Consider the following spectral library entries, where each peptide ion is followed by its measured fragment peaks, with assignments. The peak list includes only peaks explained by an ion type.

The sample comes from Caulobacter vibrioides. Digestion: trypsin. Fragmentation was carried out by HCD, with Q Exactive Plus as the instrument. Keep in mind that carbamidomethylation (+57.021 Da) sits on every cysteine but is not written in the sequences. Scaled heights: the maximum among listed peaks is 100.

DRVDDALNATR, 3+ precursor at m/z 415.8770
* 86.097: 100 Imm-L/I
* 87.056: 6 Imm-N
* 88.040: 3 a(1)
* 112.088: 3 Imm-R-NH3
* 158.092: 8 y(1)-NH3
* 175.119: 29 y(1)
* 259.141: 4 y(2)-NH3
* 272.134: 2 b(2)
* 276.166: 7 y(2)
* 343.209: 34 a(3)
* 347.203: 11 y(3)
* 371.199: 2 b(3)
* 444.221: 14 y(4)-NH3
* 458.235: 7 a(4)
* 461.246: 44 y(4)
* 486.231: 7 b(4)
* 574.334: 6 y(5)
* 601.257: 43 b(5)
* 628.336: 4 y(6)-NH3
* 645.366: 2 y(6)
* 672.295: 34 b(6)
Chance of being right: 99%

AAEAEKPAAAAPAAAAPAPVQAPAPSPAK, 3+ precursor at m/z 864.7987
* 197.130: 4 internal-PV
* 240.134: 46 internal-PAA
* 311.171: 22 internal-PAAA
* 315.201: 6 y(3)
* 325.187: 3 y(7)-H2O++
* 382.208: 19 internal-PAAAA
* 455.734: 4 b(10)++
* 491.253: 15 b(11)++
* 499.287: 5 y(5)
* 531.799: 20 y(11)++
* 539.782: 28 b(12)++
* 564.313: 7 internal-PAPVQA
* 575.298: 28 b(13)++
* 610.816: 20 b(14)++
* 615.845: 13 y(13)++
* 651.366: 5 y(14)++
* 667.375: 30 y(7)
* 738.419: 14 y(8)
* 768.383: 4 b(8)
* 839.427: 5 b(9)
* 849.443: 5 y(9)-NH3
* 910.461: 14 b(10)
* 981.503: 75 b(11)
* 1062.594: 25 y(11)
* 1230.687: 100 y(13)
* 1301.713: 6 y(14)
* 1362.697: 7 b(16)
Chance of being right: 99%